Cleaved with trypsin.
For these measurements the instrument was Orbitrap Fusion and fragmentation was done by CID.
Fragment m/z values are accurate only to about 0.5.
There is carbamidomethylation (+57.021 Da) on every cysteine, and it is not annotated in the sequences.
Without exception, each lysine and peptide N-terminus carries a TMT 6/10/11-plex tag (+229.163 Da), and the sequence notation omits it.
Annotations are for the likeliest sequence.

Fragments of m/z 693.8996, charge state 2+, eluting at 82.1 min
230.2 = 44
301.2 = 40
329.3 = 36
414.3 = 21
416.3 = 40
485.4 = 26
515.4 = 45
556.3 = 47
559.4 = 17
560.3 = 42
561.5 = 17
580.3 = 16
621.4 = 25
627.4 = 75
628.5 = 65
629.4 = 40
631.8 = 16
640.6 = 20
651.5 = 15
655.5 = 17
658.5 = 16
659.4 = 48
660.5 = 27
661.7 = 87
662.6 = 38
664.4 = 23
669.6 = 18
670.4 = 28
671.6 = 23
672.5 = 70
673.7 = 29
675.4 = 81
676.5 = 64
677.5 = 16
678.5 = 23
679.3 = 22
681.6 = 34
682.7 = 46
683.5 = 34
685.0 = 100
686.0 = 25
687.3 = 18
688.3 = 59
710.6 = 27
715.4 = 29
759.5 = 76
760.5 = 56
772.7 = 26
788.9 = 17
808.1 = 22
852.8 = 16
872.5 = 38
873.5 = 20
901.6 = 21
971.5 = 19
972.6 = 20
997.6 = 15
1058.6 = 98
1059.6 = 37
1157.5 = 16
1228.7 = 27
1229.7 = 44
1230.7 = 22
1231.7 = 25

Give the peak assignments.
301.2 -> a1 | 329.3 -> b1 | 416.3 -> b2 | 515.4 -> b3 | 672.5 -> y6 | 673.7 -> y6+i | 685.0 -> parent-H2O(2+) | 715.4 -> b5 | 759.5 -> y7 | 872.5 -> y8 | 873.5 -> y8+i | 971.5 -> y9 | 997.6 -> b8 | 1058.6 -> y10 | 1059.6 -> y10+i

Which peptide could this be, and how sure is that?
VSVISGPQNTR
Certainty: 0.99

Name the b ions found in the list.
b1, b2, b3, b5 and b8.

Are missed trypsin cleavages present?
Missed cleavages: none.

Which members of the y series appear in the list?
y6, y7, y8, y9 and y10.

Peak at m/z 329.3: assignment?
The ion b1 gives the peak at m/z 329.3; it corresponds to the first residue (V), charge 1+.